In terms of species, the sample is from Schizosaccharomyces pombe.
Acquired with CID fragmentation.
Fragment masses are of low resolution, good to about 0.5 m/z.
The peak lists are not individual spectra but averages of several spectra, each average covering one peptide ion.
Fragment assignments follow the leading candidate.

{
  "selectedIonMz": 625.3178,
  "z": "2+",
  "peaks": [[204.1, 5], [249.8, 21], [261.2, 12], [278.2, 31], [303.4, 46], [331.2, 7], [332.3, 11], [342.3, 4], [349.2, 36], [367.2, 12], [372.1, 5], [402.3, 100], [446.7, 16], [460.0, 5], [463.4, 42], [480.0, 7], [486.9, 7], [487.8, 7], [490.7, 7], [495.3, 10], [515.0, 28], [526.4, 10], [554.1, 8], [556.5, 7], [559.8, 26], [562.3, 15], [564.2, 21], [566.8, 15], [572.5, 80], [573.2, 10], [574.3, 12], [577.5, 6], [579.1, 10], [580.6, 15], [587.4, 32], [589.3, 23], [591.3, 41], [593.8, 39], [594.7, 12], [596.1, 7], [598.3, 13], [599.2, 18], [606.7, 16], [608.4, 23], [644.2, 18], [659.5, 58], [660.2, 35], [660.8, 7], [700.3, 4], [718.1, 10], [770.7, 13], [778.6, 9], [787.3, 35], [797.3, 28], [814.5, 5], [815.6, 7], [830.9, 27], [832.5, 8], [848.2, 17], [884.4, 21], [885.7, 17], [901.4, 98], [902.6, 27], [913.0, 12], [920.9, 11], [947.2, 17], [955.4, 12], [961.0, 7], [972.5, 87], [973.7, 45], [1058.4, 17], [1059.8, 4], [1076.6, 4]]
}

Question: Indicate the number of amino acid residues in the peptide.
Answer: 11 amino acid residues.

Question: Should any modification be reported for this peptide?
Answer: No modification to report.

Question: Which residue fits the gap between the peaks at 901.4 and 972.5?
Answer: The step is 71.1; alanine (A) has residue mass 71.0 and matches it.

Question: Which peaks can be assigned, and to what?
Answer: 303.4 -> y2; 402.3 -> y3; 572.5 -> y5; 659.5 -> y6; 787.3 -> y7; 901.4 -> y8; 972.5 -> y9; 486.9 -> y9++; 278.2 -> b2; 349.2 -> b3; 463.4 -> b4; 591.3 -> b5; 261.2 -> b2-NH3; 331.2 -> b3-H2O; 332.3 -> b3-NH3; 573.2 -> b5-H2O; 574.3 -> b5-NH3; 902.6 -> y8 13C

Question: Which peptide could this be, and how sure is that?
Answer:
1. NYANQSGIVQR (firm)

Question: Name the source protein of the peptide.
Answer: Probable E3 ubiquitin protein ligase C167.07c (SPAC167.07c, Q1K9C4), residues 386 to 396.

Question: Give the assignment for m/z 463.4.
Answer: m/z 463.4: b4, the first 4 residues (NYAN), charge 1+.

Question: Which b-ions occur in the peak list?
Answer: b2, b3, b4 and b5.

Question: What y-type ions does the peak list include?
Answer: y2, y3, y5, y6, y7, y8 and y9.